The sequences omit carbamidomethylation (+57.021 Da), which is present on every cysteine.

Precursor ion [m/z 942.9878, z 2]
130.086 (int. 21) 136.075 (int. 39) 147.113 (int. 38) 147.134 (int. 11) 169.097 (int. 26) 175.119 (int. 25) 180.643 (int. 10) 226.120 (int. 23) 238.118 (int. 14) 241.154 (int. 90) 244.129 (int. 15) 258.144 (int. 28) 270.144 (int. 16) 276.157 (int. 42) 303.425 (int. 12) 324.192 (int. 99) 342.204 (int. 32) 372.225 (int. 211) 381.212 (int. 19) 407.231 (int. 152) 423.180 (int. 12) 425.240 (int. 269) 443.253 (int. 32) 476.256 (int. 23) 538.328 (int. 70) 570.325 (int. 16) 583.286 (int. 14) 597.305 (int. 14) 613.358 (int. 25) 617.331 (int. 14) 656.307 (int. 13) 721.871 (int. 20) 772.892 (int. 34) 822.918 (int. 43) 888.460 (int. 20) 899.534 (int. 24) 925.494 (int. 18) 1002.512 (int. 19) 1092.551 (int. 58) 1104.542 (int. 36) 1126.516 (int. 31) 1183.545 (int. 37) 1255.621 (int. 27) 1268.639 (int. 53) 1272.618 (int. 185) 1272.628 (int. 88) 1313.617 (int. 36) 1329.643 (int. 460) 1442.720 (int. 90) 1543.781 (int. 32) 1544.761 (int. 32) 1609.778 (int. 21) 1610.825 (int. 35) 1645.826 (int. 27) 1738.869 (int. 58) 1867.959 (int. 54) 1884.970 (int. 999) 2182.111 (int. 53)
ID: (+27.99)-IVTTLGPATDRDNNLEK, probable, 85%; something else, unlikely, 15%
PTMs: formylation on the N-terminus; Chemical formula: C79H133N23O30; Calculated mass: 1883.9589 Da; Error: +1.2 ppm; Share of listed intensity explained: 71%; Precursor neutral mass: 1883.961 Da; Residues the ladder does not order: I1-V2, P7-A8, T9-D10, R11-D12, N13-L15
Annotated peaks: 130.086 is y1-NH3 | 147.113 is y1 | 169.097 is internal PA | 226.120 is internal GPA | 241.154 is b2 | 258.144 is y2-H2O | 270.144 is internal PAT | 276.157 is y2 | 324.192 is b3-H2O | 342.204 is b3 | 425.240 is b4-H2O | 443.253 is b4 | 538.328 is b5-H2O | 613.358 is b6 | 617.331 is y5 | 656.307 is internal PATDRD | 721.871 is y13++ | 822.918 is y15++ | 888.460 is y7 | 1104.542 is y9 | 1268.639 is b12 | 1272.618 is y11 | 1329.643 is y12 | 1442.720 is y13 | 1543.781 is y14 | 1544.761 is y14 iso1 | 1738.869 is b16 | 1884.970 is precursor

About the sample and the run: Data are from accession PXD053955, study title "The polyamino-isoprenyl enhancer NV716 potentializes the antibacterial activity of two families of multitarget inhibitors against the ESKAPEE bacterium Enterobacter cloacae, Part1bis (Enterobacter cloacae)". The sample is from Enterobacter cloacae. The sample: strain: ATCC 23355; material: cell lysate; extract: streptavidin enrichment of click-labelled proteins. Digestion protease: trypsin. The experiment used Q Exactive Plus as its mass spectrometer. Processing: isotope clusters collapsed and converted to charge 1; other peaks left as measured.